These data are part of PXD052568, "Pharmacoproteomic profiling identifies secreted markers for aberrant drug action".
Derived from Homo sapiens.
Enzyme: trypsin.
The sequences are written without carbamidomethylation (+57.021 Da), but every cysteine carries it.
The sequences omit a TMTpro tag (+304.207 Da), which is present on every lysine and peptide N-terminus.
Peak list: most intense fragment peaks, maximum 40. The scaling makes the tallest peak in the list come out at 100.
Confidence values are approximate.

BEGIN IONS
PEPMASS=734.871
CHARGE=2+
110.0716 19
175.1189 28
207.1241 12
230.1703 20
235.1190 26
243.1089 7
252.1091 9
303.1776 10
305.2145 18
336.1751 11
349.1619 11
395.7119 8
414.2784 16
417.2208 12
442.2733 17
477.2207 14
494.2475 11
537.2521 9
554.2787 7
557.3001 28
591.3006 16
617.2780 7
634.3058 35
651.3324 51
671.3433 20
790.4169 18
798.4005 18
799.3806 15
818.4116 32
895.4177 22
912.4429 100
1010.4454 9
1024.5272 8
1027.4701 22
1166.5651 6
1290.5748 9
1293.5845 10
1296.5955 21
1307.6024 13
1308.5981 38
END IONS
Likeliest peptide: HDNFPHNQR (99%)
Intensity explained: 76% | Bond coverage: 8 of 8 | Source protein: Translin-associated protein X (TSNAX, Q99598) | Observed mass: 1467.727 Da | Order not fixed by the main ion series: none
Peaks accounted for:
- 175.1189: y1 +R
- 303.1776: y2 +Q
- 417.2208: y3 +N
- 554.2787: y4 +H
- 651.3324: y5 +P
- 798.4005: y6 +F
- 912.4429: y7 +N
- 1027.4701: y8 +D
- 442.2733: b1 +H
- 557.3001: b2 +D
- 671.3433: b3 +N
- 818.4116: b4 +F
- 1166.5651: b7 +PHN
- 537.2521: y4-17
- 634.3058: y5-17
- 895.4177: y7-17
- 1010.4454: y8-17
- 414.2784: a1
- 790.4169: a4
- 207.1241: int(PH-28)
- 235.1190: int(PH)
- 243.1089: int(NQ)
- 252.1091: int(HN)
- 349.1619: int(PHN)
- 477.2207: int(PHNQ)
- 110.0716: imm H
- 305.2145: cleaved tag